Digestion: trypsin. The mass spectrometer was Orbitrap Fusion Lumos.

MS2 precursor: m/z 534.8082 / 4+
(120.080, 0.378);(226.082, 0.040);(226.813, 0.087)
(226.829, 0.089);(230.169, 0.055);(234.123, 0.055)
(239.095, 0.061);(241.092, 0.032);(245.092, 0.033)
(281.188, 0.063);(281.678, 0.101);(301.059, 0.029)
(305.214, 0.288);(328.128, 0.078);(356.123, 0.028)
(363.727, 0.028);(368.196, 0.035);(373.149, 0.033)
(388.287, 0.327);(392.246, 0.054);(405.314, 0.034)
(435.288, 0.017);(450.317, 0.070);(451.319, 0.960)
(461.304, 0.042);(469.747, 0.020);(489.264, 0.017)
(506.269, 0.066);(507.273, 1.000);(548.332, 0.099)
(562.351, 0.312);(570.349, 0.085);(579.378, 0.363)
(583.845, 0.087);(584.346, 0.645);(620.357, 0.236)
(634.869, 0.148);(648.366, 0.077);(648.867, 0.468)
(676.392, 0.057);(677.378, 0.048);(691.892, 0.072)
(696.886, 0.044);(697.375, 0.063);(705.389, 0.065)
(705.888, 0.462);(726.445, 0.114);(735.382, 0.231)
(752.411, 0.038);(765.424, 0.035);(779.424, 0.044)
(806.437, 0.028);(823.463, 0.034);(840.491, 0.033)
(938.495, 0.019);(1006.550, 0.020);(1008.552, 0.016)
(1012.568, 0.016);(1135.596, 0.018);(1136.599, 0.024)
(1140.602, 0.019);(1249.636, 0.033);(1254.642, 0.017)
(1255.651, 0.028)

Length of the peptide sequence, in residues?
It contains 10 residues.

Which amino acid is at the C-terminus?
That is lysine (K).

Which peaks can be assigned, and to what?
120.080 imm(F) | 281.678 y2-NH3 2+ | 305.214 cleaved tag | 363.727 y3 2+ | 392.246 b1 | 451.319 y1 | 489.264 b2-H2O | 507.273 b2 | 548.332 int(DK(+304.21)) | 562.351 y2-NH3 | 579.378 y2 | 584.346 b5 2+ | 620.357 b3 | 648.867 b6 2+ | 676.392 int(K(+304.21)EN) | 677.378 int(DK(+304.21)E) | 696.886 b7-H2O 2+ | 697.375 b7-NH3 2+ | 705.888 b7 2+ | 726.445 y3 | 735.382 b4 | 779.424 b8 2+ | 823.463 y4-NH3 | 840.491 y4

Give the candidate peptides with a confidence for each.
- (+304.21)-SDIDK(+304.21)ENFQK(+304.21) | 99%

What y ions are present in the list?
y1, y2, y3 and y4.

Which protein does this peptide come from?
Putative hydrolase (Bd0978, Q6MP85), residues 83 to 92.

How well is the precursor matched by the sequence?
Theoretical m/z 534.8084; mass error -0.3 ppm.

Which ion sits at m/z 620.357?
The signal at m/z 620.357 is annotated b3: the first 3 residues (SDI), charge 1+.